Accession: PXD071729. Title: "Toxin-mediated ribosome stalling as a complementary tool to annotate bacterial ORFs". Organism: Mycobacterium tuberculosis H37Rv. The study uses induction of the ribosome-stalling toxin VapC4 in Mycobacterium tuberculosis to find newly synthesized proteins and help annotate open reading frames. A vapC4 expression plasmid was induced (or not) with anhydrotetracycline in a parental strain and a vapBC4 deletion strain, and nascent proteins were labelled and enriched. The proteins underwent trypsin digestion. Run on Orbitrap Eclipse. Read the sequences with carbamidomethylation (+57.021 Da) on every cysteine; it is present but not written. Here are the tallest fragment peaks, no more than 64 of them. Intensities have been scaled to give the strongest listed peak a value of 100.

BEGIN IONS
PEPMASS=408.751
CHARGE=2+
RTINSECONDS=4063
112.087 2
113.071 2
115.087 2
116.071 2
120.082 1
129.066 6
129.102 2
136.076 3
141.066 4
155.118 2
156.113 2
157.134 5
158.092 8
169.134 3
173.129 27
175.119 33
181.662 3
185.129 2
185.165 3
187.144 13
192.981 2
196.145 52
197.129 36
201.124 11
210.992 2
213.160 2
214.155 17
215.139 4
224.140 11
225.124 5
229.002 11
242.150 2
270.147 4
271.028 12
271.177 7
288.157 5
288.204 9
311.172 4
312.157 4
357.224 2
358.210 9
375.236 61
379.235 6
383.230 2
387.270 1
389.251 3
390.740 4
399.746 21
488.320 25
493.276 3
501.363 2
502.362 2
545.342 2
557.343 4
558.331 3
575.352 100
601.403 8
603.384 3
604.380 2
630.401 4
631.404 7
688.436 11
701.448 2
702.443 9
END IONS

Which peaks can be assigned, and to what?
112.087  imm(R-NH3)
158.092  y1-NH3+
173.129  int LS-CO
175.119  y1+
201.124  int LS
214.155  a2+
224.140  b2-H2O+
225.124  b2-NH3+
242.150  b2+
270.147  int SLS-H2O
271.177  y2-NH3+
288.157  int SLS
288.204  y2+
311.172  b3-H2O+
312.157  b3-NH3+
357.224  y3-H2O+
358.210  y3-NH3+
375.236  y3+
399.746  parent-H2O++
488.320  y4+
557.343  y5-H2O+
558.331  y5-NH3+
575.352  y5+
688.436  y6+

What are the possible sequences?
QLSLSLR - very high, 99%

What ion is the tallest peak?
The ion observed at m/z 575.352 is y5+. It represents the last 5 residues (SLSLR), charge 1+.

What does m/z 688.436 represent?
m/z 688.436 is y6+: the last 6 residues (LSLSLR), charge 1+.

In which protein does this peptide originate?
Probable oxidoreductase (Rv0077c, O53622), residues 195 to 201.

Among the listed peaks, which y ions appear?
y1, y2, y3, y4, y5 and y6.